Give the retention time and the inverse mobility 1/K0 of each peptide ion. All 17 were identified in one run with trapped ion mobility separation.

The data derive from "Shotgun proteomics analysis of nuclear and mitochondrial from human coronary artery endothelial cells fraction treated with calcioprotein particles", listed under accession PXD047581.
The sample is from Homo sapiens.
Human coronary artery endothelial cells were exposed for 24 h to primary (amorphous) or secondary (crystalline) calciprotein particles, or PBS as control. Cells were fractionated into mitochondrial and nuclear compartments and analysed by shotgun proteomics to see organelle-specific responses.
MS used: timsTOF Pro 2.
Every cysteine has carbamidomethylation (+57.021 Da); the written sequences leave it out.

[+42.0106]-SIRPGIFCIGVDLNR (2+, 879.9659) RT 40.1 min; 1/K0 = 1.089
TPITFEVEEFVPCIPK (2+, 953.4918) RT 50.3 min; 1/K0 = 1.121
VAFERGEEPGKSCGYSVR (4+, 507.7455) RT 12.8 min; 1/K0 = 0.842
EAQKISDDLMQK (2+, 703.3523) RT 14.1 min; 1/K0 = 0.978
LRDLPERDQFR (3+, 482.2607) RT 12.6 min; 1/K0 = 0.819
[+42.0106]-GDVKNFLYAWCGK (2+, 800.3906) RT 45.1 min; 1/K0 = 1.028
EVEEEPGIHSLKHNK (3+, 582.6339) RT 8.5 min; 1/K0 = 0.849
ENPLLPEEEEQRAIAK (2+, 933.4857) RT 23.6 min; 1/K0 = 1.119
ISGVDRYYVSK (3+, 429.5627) RT 13.8 min; 1/K0 = 0.731
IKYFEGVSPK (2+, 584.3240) RT 16.8 min; 1/K0 = 0.912
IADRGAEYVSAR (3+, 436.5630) RT 10.0 min; 1/K0 = 0.786
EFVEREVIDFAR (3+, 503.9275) RT 31.5 min; 1/K0 = 0.798
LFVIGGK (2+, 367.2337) RT 21.1 min; 1/K0 = 0.717
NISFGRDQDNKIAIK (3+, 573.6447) RT 17.8 min; 1/K0 = 0.870
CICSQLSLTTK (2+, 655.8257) RT 21.6 min; 1/K0 = 0.958
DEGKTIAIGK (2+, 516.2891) RT 10.2 min; 1/K0 = 0.863
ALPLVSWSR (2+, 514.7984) RT 34.8 min; 1/K0 = 0.855